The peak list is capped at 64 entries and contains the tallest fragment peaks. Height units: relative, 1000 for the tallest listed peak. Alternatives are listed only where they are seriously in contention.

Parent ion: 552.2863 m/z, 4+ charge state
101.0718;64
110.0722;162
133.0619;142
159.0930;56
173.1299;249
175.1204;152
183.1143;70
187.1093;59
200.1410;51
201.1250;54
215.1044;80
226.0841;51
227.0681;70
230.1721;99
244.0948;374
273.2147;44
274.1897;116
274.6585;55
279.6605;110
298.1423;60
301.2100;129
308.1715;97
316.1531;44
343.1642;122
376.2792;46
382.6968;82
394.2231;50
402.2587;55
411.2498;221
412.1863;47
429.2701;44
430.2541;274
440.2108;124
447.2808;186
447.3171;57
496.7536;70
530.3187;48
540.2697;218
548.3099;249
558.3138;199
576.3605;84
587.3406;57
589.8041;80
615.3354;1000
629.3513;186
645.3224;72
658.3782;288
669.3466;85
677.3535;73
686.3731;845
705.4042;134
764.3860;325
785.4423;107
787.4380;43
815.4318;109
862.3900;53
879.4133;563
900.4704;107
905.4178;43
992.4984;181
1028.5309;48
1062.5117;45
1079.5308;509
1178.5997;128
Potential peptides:
#1 [TMT6plex]-AEQGAVDQVSIDSEHHVR, probability 0.99
Modified residues: a TMT 6/10/11-plex tag on the N-terminus
Chemical formula: C89[13C]4H149N28[15N]O33
Monoisotopic mass: 2205.0977 Da
Matched intensity: 84%
Backbone bonds with an ion: 17 of 17
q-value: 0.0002
Species: Desulfitobacterium hafniense
Measured neutral mass: 2205.116 Da
Explained peaks: 615.3354 [b4], 686.3731 [b5], 879.4133 [y7], 1079.5308 [y9], 244.0948 [DQ internal], 764.3860 [y6], 658.3782 [a5], 430.2541 [b2], 173.1299 [SI-CO internal], 548.3099 [y4], 411.2498 [y3], 540.2697 [y9^2], 558.3138 [b3], 992.4984 [y8], 110.0722 [immonium H], 175.1204 [y1], 301.2100 [b1], 1178.5997 [y10], 440.2108 [y7^2], 343.1642 [VDQ internal], 274.1897 [y2], 900.4704 [b7], 785.4423 [b6], 230.1721 [tag ion], 669.3466 [b5-NH3], 382.6968 [y6^2], 215.1044 [VD internal], 589.8041 [y10^2], 677.3535 [y5], 645.3224 [y11-NH3^2], 183.1143 [SI-H2O internal], 496.7536 [y8^2], 101.0718 [immonium Q], 298.1423 [SID-H2O internal], 187.1093 [VS internal], 587.3406 [a4], 402.2587 [a2], 274.6585 [y4^2], 201.1250 [SI internal], 862.3900 [y7-NH3], 394.2231 [y3-NH3], 530.3187 [a3], 1028.5309 [b8], 1062.5117 [y9-NH3], 316.1531 [SID internal], 273.2147 [a1]

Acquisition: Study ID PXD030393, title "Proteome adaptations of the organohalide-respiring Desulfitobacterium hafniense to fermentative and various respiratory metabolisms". The sample under study is from Desulfitobacterium hafniense DCB-2. Conditions of this sample: strain: DCB-2; material: cells; extract: OFF-Gel peptide fraction; fraction: 02. Proteins were cut into peptides with trypsin. Note that the data were acquired on Orbitrap Fusion Lumos with HCD fragmentation.